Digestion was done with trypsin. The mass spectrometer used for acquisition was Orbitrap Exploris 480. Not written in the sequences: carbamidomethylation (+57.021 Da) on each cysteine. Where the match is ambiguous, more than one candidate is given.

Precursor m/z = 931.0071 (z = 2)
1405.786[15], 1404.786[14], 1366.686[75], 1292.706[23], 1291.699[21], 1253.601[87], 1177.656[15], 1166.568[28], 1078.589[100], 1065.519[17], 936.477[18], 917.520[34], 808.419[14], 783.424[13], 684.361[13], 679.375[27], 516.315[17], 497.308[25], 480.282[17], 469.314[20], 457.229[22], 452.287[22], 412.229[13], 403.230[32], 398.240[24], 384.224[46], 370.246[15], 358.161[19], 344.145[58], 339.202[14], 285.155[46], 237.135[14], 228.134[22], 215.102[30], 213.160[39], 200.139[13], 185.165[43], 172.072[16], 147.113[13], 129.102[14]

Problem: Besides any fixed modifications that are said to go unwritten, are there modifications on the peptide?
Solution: No.

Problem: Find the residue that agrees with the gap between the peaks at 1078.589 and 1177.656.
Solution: Observed difference: 99.067. Matching residue: valine (V). Residue mass: 99.068.

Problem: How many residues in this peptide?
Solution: Residues: 16.

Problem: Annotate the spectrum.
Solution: 147.11: y1 +K, 412.23: y3 +QH, 1078.59: y9, 1177.66: y10 +V, 1291.70: y11 +N, 1404.79: y12 +L, 215.10: b2 +VD, 344.15: b3 +E, 457.23: b4 +I, 684.36: b6 +LN, 783.42: b7 +V, 129.10: y1-H2O, 358.16: internal DEI, 1292.71: y11 iso1, 1405.79: y12 iso1

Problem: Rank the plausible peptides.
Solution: VDEILNVPDLVEIQHK, very strong, 99%